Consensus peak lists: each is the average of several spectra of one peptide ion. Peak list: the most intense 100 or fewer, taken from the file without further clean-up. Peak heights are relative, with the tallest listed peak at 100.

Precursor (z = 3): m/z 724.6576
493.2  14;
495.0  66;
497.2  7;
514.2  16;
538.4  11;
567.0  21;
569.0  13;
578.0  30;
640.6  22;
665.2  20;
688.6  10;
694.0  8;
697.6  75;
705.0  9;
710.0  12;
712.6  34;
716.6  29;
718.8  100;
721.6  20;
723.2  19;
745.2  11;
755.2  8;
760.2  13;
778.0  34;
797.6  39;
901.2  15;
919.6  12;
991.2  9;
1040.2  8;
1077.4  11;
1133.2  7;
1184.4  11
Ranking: {"GM[Oxidation]EMLSINFGSPSAQEDSQK": "about even", "GMEM[Oxidation]LSINFGSPSAQEDSQK": "less likely"}
Too few site-determining ions to place the modification firmly.
Fragment annotation for the first candidate: 495.0 (y9^2); 538.4 (y10^2); 567.0 (y11^2); 578.0 (b5); 640.6 (y12^2 or b12^2); 665.2 (b6); 688.6 (y13-H2O^2); 697.6 (y13^2); 718.8 (parent-H2O^3); 745.2 (y14-H2O^2); 760.2 (b7-H2O); 778.0 (b7); 797.6 (y15^2); 919.6 (y17^2); 1133.2 (y11)

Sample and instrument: The sample derives from Danio rerio. The method of fragmentation was CID. The fragment scans are low resolution (about ±0.5 m/z).